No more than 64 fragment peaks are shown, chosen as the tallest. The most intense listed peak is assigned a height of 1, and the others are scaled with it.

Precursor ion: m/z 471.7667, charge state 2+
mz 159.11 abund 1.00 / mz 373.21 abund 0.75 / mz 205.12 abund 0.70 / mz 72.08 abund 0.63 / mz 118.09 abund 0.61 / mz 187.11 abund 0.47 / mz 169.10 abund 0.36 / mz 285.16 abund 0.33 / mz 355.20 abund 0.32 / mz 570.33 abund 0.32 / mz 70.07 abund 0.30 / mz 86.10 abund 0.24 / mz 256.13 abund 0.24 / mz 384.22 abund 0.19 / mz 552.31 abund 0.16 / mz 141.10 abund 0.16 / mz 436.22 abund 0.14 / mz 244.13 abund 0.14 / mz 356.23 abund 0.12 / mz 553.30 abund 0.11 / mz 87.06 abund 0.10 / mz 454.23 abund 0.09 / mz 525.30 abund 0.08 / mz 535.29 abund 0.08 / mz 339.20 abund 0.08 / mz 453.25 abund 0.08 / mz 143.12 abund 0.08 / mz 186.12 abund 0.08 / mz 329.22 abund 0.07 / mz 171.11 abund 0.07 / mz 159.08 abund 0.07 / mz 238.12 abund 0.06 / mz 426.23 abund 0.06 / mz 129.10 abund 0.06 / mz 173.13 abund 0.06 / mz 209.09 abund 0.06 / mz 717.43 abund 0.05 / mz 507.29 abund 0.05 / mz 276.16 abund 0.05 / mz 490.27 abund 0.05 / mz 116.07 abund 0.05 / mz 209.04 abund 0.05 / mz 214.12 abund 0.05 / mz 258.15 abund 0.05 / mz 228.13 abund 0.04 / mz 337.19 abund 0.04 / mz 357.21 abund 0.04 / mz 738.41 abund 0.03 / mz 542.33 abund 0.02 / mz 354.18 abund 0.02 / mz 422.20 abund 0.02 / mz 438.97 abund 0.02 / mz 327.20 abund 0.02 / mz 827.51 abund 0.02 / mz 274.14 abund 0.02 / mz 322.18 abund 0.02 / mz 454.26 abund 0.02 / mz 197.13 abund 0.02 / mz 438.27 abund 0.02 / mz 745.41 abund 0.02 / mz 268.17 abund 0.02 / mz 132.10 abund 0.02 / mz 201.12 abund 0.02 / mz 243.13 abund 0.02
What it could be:
1) SVGLNVPASV [0.99]
Modifications: none
Elemental formula: C41H71N11O14
Monoisotopic mass: 941.5182 Da
Matched intensity: 86%
Bonds covered: 7 of 9
Precursor neutral mass: 941.519 Da
Stretches of unproven order: S1-V2, N5-V6
Labelled peaks:
mz 159.11 abund 1.00 a2 / mz 373.21 abund 0.75 y4 / mz 205.12 abund 0.70 y2 / mz 72.08 abund 0.63 immonium V / mz 118.09 abund 0.61 y1 / mz 187.11 abund 0.47 b2 / mz 169.10 abund 0.36 b2-H2O / mz 285.16 abund 0.33 internal GLN / mz 355.20 abund 0.32 y4-H2O / mz 570.33 abund 0.32 b6 / mz 70.07 abund 0.30 immonium P / mz 86.10 abund 0.24 immonium L/I / mz 256.13 abund 0.24 internal PAS / mz 384.22 abund 0.19 internal VGLN / mz 552.31 abund 0.16 b6-H2O / mz 141.10 abund 0.16 unknown / mz 436.22 abund 0.14 unknown / mz 244.13 abund 0.14 b3 / mz 356.23 abund 0.12 unknown / mz 553.30 abund 0.11 b6-NH3 / mz 87.06 abund 0.10 immonium N / mz 454.23 abund 0.09 b5-NH3 / mz 525.30 abund 0.08 unknown / mz 535.29 abund 0.08 unknown / mz 339.20 abund 0.08 b4-H2O / mz 453.25 abund 0.08 b5-H2O / mz 143.12 abund 0.08 internal GL-CO / mz 186.12 abund 0.08 internal NV-CO / mz 329.22 abund 0.07 a4 / mz 171.11 abund 0.07 internal GL / mz 159.08 abund 0.07 internal AS / mz 238.12 abund 0.06 internal PAS-H2O / mz 426.23 abund 0.06 unknown / mz 129.10 abund 0.06 unknown / mz 173.13 abund 0.06 unknown / mz 209.09 abund 0.06 unknown / mz 717.43 abund 0.05 unknown / mz 507.29 abund 0.05 unknown / mz 276.16 abund 0.05 y3 / mz 490.27 abund 0.05 unknown / mz 116.07 abund 0.05 unknown / mz 209.04 abund 0.05 unknown / mz 214.12 abund 0.05 internal NV / mz 258.15 abund 0.05 y3-H2O / mz 228.13 abund 0.04 internal LN / mz 337.19 abund 0.04 unknown / mz 357.21 abund 0.04 b4 / mz 738.41 abund 0.03 b8 / mz 542.33 abund 0.02 a6 / mz 354.18 abund 0.02 unknown / mz 422.20 abund 0.02 unknown / mz 438.97 abund 0.02 unknown / mz 327.20 abund 0.02 internal LNV / mz 827.51 abund 0.02 unknown / mz 274.14 abund 0.02 unknown / mz 322.18 abund 0.02 unknown / mz 454.26 abund 0.02 y5-H2O / mz 197.13 abund 0.02 internal VP / mz 438.27 abund 0.02 unknown / mz 745.41 abund 0.02 unknown / mz 268.17 abund 0.02 internal VPA / mz 132.10 abund 0.02 unknown / mz 201.12 abund 0.02 unknown / mz 243.13 abund 0.02 unknown

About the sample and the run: Sample organism: Homo sapiens. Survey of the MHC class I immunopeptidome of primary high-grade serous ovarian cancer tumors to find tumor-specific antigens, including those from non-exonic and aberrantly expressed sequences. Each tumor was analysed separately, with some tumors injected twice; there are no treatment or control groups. Experimental condition: material: ovarian tumor tissue; clinical group: high-grade serous ovarian carcinoma; extract: MHC class I immunoprecipitated peptides (W6/32). No digest: the peptides were measured without adding a protease. The instrument was Q Exactive HF.